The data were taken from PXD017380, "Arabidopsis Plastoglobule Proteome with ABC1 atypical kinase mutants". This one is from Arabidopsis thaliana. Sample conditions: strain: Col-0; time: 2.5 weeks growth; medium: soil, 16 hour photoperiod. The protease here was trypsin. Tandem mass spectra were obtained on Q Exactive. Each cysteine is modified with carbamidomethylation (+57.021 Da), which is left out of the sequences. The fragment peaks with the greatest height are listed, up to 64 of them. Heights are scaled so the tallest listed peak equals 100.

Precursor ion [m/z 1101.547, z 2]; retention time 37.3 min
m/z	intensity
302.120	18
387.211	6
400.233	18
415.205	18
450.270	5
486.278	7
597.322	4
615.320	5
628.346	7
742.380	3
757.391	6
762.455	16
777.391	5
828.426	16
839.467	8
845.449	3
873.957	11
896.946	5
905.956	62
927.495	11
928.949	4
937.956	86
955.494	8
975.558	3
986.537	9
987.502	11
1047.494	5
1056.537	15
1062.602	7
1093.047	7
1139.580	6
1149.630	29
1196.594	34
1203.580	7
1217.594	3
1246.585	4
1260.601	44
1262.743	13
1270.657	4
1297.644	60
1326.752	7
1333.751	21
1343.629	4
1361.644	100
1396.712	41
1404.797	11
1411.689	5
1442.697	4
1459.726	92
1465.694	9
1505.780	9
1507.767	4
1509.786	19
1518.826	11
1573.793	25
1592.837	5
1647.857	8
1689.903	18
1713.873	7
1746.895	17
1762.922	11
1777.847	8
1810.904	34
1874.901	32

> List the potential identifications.
EVVPGM[Oxidation]IVTGM[Oxidation]EVAEIDGAPR - 98%

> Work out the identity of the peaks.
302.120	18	internal PGM[Oxidation]
387.211	6	none
400.233	18	y4
415.205	18	internal PGM[Oxidation]I
450.270	5	none
486.278	7	none
597.322	4	none
615.320	5	internal PGM[Oxidation]IVT
628.346	7	y6
742.380	3	b7
757.391	6	y7
762.455	16	none
777.391	5	none
828.426	16	y8
839.467	8	none
845.449	3	none
873.957	11	none
896.946	5	none
905.956	62	y18-CH4SO(2+)
927.495	11	y9
928.949	4	y18-H2O(2+)
937.956	86	y18(2+)
955.494	8	y19-CH4SO(2+)
975.558	3	none
986.537	9	none
987.502	11	y19(2+)
1047.494	5	none
1056.537	15	y10
1062.602	7	none
1093.047	7	precursor-NH3(2+)
1139.580	6	y11-CH4SO
1149.630	29	none
1196.594	34	y12-CH4SO
1203.580	7	y11
1217.594	3	none
1246.585	4	none
1260.601	44	y12
1262.743	13	none
1270.657	4	none
1297.644	60	y13-CH4SO
1326.752	7	none
1333.751	21	none
1343.629	4	y13-H2O
1361.644	100	y13
1396.712	41	y14-CH4SO
1404.797	11	none
1411.689	5	none
1442.697	4	y14-H2O
1459.726	92	none
1465.694	9	none
1505.780	9	none
1507.767	4	none
1509.786	19	none
1518.826	11	none
1573.793	25	y15
1592.837	5	none
1647.857	8	none
1689.903	18	none
1713.873	7	none
1746.895	17	none
1762.922	11	none
1777.847	8	y17
1810.904	34	y18-CH4SO
1874.901	32	y18

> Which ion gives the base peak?
The m/z 1361.644 peak is y13, meaning the last 13 residues (TGMEVAEIDGAPR), charge 1+.

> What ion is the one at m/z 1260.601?
m/z 1260.601 is assigned as y12, that is, the last 12 residues (GMEVAEIDGAPR), charge 1+.

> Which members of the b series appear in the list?
b7.